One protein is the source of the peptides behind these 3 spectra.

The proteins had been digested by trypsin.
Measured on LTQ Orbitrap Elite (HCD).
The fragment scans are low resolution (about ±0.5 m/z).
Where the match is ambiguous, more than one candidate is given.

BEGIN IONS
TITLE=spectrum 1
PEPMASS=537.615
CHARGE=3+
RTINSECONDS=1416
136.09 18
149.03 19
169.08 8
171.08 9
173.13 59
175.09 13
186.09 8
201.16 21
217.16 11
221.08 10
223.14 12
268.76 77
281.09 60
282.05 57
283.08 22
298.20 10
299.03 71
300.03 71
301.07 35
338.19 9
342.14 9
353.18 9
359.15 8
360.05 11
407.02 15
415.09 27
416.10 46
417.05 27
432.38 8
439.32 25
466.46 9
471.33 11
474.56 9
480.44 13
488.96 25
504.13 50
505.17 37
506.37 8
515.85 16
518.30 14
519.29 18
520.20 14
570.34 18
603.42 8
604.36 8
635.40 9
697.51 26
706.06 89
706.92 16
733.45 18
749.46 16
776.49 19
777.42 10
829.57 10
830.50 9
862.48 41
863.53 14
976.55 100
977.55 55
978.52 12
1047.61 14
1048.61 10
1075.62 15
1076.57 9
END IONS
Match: TVNRVYENVPTYR
Confidence: 99%
Annotation: 136.09 Y immonium, 173.13 a2, 175.09 y1, 201.16 b2, 268.76 y4++, 298.20 b3-NH3, 338.19 y2, 439.32 y3, 471.33 b4, 488.96 b8++, 504.13 y12+++, 518.30 y4-H2O, 519.29 y4-NH3, 570.34 b5, 635.40 y5, 706.06 y11++, 733.45 b6, 749.46 y6, 862.48 b7, 863.53 b7 isotope, 976.55 b8, 977.55 b8 isotope, 1075.62 b9, 1076.57 b9 isotope

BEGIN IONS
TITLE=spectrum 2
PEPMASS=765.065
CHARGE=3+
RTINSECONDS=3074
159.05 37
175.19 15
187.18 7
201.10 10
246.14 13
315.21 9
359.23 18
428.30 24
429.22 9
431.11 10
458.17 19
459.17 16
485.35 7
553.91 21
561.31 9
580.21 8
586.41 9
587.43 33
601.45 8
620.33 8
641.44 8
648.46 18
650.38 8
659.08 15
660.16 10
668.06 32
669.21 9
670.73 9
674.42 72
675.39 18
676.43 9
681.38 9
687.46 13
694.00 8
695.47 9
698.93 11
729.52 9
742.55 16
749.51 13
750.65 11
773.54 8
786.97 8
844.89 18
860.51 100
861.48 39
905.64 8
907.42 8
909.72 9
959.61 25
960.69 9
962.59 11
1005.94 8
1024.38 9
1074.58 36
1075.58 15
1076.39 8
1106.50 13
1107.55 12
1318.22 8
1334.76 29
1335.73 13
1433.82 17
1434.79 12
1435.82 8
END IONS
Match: KTVVGYTQNDLDVWSEVIAR
Confidence: 99%
Annotation: 159.05 W immonium, 175.19 y1, 246.14 y2, 359.23 y3, 428.30 b4, 429.22 b4 isotope, 485.35 b5, 553.91 b10++, 587.43 y5, 601.45 b11-H2O++, 620.33 a6, 648.46 b6, 659.08 b12-H2O++, 668.06 b12++, 674.42 y6, 675.39 y6 isotope, 749.51 b7, 860.51 y7, 861.48 y7 isotope, 909.72 b16-H2O++, 959.61 y8, 960.69 y8 isotope, 1074.58 y9, 1075.58 y9 isotope, 1106.50 b10, 1334.76 b12, 1335.73 b12 isotope, 1433.82 b13, 1434.79 b13 isotope

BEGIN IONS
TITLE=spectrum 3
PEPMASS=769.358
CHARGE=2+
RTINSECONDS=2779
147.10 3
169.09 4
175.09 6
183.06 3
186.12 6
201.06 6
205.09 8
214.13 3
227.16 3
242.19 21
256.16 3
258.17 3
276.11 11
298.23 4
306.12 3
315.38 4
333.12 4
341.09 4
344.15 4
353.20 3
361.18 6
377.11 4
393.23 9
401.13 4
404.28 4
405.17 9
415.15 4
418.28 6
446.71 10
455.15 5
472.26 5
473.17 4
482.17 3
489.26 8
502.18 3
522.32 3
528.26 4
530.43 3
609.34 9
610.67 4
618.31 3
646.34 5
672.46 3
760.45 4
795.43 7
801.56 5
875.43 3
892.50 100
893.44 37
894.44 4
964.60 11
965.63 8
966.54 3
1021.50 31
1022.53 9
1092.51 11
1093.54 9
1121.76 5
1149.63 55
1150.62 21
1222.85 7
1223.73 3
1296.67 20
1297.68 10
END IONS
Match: AGIFGAEPWSESMR
Confidence: 99%
Annotation: 175.09 y1, 214.13 a3, 242.19 b3, 306.12 y2, 393.23 y3, 418.28 a5, 446.71 y7++, 489.26 a6, 522.32 y4, 609.34 y5, 646.34 b7, 760.45 prec-H2O++, 795.43 y6, 875.43 y7-NH3, 892.50 y7, 893.44 y7 isotope, 1021.50 y8, 1022.53 y8 isotope, 1092.51 y9, 1093.54 y9 isotope, 1149.63 y10, 1150.62 y10 isotope, 1296.67 y11, 1297.68 y11 isotope

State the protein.
Phenylacetate-coenzyme A ligase (Ccel_0669, B8I7C5, Ruminiclostridium cellulolyticum).

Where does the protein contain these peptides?
TVNRVYENVPTYR (27-39), KTVVGYTQNDLDVWSEVIAR (98-117), AGIFGAEPWSESMR (207-220).

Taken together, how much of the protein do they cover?
11% of the protein: 47 of 433 residues.